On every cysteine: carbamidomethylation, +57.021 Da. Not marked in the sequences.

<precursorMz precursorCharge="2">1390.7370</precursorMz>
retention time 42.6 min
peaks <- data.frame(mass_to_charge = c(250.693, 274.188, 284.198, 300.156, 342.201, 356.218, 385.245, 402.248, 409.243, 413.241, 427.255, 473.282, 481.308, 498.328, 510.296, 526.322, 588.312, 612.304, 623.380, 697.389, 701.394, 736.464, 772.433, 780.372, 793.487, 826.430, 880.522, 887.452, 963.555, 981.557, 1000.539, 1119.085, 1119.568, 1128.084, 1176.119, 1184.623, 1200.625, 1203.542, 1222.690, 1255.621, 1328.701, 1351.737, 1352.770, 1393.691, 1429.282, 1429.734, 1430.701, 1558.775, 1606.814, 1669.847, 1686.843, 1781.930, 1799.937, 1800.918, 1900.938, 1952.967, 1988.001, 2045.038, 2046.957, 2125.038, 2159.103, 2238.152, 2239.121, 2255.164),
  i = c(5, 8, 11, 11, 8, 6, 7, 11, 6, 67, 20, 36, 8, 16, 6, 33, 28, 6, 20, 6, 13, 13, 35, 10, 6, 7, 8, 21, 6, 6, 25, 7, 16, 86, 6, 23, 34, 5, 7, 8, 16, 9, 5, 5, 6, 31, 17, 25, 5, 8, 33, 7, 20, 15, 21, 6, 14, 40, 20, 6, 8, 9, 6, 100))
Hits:
- LAVELPIGSTLQETQAELDALDAQVR (prob. 0.99)
Mods: none
Formula: C120H202N32O43
Calculated monoisotopic mass: 2779.4604 Da
Precursor mass error: -0.3 ppm
Share of listed intensity explained: 82%
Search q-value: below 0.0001
Neutral mass: 2779.459 Da
Residues whose order the peaks leave open: L1-V3, A16-E17, V25-R26
Fragment ions: y21 2255.164, y21^2+ 1128.084, b4 413.241, y19 2045.038, y4 473.282, y7 772.433, y11 1200.625, y15 1686.843, b5 526.322, y13 1429.734, y5 588.312, y9 1000.539, y14 1558.775, y22^2+ 1184.623, y8 887.452, y17 1900.938, y16 1799.937, b6 623.380, y21-NH3^2+ 1119.568, a5 498.328, y12 1328.701, y18 1988.001, y6 701.394, b7 736.464, b3 284.198, AVE internal 300.156, y3 402.248, y21-NH3 2238.152, b13 1351.737, y2 274.188, b9 880.522, VEL internal 342.201, a4 385.245, y21-H2O^2+ 1119.085, y16-H2O 1781.930, b12 1222.690, b10-H2O 963.555, b8 793.487, b10 981.557, y22-NH3^2+ 1176.119

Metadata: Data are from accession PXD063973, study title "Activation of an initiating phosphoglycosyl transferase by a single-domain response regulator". The sample originates from Myxococcus xanthus DK 1622. Sample details: strain: DK1622 background; material: cells. Proteolysis was carried out with trypsin. How were the spectra acquired? On Orbitrap Exploris 480, using HCD.